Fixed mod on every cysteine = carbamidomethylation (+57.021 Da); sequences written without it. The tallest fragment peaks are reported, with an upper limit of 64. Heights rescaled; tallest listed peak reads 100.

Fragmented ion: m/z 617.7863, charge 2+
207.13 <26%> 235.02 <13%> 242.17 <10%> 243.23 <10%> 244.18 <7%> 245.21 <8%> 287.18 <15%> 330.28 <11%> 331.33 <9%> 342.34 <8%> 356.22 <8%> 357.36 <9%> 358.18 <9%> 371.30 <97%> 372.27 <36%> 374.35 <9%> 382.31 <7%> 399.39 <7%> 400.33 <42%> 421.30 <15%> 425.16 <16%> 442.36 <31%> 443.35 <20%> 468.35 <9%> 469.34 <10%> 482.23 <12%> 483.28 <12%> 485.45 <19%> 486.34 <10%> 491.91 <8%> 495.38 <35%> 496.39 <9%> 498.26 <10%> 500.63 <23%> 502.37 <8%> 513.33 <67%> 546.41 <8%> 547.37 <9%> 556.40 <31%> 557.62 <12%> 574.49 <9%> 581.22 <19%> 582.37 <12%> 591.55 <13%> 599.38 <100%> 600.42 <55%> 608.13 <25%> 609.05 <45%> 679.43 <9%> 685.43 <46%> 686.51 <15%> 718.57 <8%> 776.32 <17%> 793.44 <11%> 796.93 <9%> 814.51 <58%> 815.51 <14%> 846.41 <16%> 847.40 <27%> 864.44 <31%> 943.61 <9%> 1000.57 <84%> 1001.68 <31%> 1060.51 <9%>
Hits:
* SFGEEENAPVR [0.99]
PTMs: none | Chemical formula: C52H79N15O20 | Theoretical neutral mass: 1233.5626 Da | Mass error: -3.7 ppm | Share of listed intensity explained: 46% | Protein: Phosphomethylpyrimidine synthase (thiC, P45740) | Residues whose order the peaks leave open: P9-V10
What each peak is: 207.13 [a2+], 371.30 [y3+], 421.30 [b4+], 442.36 [y4+], 491.91 [y9-H2O++], 556.40 [y5+], 574.49 [y10++], 609.05 [precursor-H2O++], 679.43 [b6+], 685.43 [y6+], 686.51 [y6+ isotope], 776.32 [b7-NH3+], 793.44 [b7+], 814.51 [y7+], 815.51 [y7+ isotope], 846.41 [b8-H2O+], 847.40 [b8-NH3+], 864.44 [b8+], 943.61 [y8+], 1000.57 [y9+], 1001.68 [y9+ isotope], 1060.51 [b10+]

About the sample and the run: Taxon: Bacillus subtilis subsp. subtilis str. 168. Sample details: strain: 168 trp+; material: cells (intracellular proteins); extract: Arg-C digest; method: LTQ Orbitrap Elite, CID. MS2 fragmentation method: CID. Fragment tolerance: 0.5 m/z.